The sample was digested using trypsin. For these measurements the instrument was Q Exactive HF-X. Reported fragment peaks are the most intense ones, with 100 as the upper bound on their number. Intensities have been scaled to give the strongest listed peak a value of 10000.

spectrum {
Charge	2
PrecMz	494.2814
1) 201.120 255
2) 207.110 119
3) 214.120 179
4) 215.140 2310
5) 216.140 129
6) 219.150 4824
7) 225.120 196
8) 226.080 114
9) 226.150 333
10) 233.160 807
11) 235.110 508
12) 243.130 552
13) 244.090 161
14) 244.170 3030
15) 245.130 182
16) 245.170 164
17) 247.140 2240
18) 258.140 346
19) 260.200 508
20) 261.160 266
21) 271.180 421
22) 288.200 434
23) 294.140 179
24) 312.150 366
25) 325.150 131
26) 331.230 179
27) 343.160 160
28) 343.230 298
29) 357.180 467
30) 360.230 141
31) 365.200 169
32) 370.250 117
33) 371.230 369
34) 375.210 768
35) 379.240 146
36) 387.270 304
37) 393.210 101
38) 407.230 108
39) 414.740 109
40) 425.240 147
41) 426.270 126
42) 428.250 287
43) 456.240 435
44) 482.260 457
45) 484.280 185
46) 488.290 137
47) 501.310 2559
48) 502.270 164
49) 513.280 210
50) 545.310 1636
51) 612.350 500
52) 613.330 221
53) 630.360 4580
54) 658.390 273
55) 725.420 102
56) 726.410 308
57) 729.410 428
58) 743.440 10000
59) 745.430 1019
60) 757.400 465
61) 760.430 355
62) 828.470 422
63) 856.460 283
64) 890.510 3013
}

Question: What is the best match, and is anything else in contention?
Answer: EISLGLMPK (prob. 99%)

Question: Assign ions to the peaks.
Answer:
244.17: y2
375.21: y3
488.29: y4
545.31: y5
658.39: y6
745.43: y7
243.13: b2
225.12: b2-H2O
312.15: b3-H2O
425.24: b4-H2O
482.26: b5-H2O
215.14: a2
371.23: int. ISLG

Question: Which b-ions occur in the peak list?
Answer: b2.

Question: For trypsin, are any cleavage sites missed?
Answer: None.